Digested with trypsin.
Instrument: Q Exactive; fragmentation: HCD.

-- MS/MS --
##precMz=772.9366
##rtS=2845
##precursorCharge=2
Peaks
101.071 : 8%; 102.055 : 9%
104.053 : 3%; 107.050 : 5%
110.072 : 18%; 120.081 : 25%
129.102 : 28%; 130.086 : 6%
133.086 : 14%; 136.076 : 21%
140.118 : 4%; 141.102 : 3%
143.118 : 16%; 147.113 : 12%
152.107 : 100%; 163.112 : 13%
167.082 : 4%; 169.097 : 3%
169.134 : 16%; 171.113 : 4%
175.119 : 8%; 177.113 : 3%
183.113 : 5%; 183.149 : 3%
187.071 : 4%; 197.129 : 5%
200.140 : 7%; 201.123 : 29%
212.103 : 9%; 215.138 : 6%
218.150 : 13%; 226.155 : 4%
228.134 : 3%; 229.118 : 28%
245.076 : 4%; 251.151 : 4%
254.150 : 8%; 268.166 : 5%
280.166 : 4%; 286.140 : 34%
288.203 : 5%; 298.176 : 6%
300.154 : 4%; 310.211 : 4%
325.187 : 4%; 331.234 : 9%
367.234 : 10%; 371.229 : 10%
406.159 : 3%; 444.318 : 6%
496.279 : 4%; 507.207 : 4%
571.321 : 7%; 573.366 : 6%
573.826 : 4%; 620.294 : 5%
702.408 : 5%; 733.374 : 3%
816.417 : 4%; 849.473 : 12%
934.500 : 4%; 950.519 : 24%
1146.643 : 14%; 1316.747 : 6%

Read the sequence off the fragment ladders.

From precursor m/z 772.9366 and charge 2+, the neutral mass comes to 1543.859 Da.

y series | from C-terminus | start H2O + H+ (19.018):
y1 147.113: +128.095 = K
y2 218.150: +71.037 = A
y3 331.234: +113.084 = L/I
y4 444.318: +113.084 = L/I
y5 573.366: +129.048 = E
y6 702.408: +129.042 = E
y7 849.473: +147.065 = F
y8 950.519: +101.046 = T
y ion 1146.643: +196.124 = maybe P + V; order not shown
y ion 1316.747: +170.104 = maybe A + V, or G + L/I; order not shown
The last y ion falls 228.12 short of MH+, which corresponds to maybe D + L/I, or E + V; order not shown

b ladder (N-terminus first), start = proton (1.007):
b2 229.118: +228.111 = maybe D + L/I, or E + V, or M + P; order not shown
b3 286.140: +57.022 = G

Between the cleavages of b 286.140 and y 1146.643, by the precursor mass: 113.09 = L/I

Combined: <gap 228.111>GL<gap 196.124>TFEELLAK. These steps give only the mass of each gap. Mass does not tell L from I, so L stands for either.

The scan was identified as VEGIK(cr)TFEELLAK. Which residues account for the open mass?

The gap of 228.111 is VE, calculated 228.111.
The gap of 196.124 is K(cr), calculated 196.121.
Total: 1543.850 Da calculated, 1543.859 Da from the precursor.

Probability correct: 0.90
Ion assignments: 147.113 is y1+; 218.150 is y2+; 331.234 is y3+; 444.318 is y4+; 573.366 is y5+; 702.408 is y6+; 849.473 is y7+; 950.519 is y8+; 1146.643 is y9+; 573.826 is y9++; 1316.747 is y11+; 229.118 is b2+; 286.140 is b3+; 129.102 is y1-H2O+; 130.086 is y1-NH3+; 200.140 is y2-H2O+; 201.123 is a2+; 300.154 is EGI internal; 367.234 is GIK(cr) internal; 406.159 is FEE internal; 496.279 is EGIK(cr) internal; 507.207 is TFEE internal; 102.055 is E immonium; 120.081 is F immonium